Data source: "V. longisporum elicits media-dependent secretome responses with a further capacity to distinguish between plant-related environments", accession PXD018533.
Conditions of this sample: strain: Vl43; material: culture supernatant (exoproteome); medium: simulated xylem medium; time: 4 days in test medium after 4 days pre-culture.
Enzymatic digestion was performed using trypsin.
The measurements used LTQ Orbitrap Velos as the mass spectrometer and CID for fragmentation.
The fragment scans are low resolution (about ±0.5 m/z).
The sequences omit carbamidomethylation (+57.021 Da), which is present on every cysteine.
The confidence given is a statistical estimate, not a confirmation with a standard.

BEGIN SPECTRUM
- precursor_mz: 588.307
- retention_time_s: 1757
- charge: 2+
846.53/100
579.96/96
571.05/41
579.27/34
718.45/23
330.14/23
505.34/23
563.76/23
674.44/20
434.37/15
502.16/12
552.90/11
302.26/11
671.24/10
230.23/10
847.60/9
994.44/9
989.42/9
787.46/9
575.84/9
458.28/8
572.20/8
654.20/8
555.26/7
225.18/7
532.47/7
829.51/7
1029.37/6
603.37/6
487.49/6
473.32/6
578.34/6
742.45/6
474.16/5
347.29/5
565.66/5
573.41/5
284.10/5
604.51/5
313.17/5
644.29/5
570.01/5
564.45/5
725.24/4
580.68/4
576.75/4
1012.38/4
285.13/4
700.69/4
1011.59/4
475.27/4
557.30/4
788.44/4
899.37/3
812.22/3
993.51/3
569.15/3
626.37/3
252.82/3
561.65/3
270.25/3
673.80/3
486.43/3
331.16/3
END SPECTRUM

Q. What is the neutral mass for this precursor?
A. The value is 1174.599 Da, the product of (m/z − 1.00728) and 2.

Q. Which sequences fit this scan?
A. WE[+14.0157]QNVASSIK (very likely, 90%)

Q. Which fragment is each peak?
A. a(2) 302.26, b(2) 330.14, y(3) 347.29, y(4) 434.37, b(3) 458.28, y(5) 505.34, b(4)-17 555.26, precursor-18^2 579.27, b(5) 671.24, y(7) 718.45, b(6) 742.45, y(8) 846.53, y(8) 13C 847.60, b(8)-17 899.37, y(9) 989.42, b(9)-18 1011.59

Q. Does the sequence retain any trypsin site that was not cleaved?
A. It has none.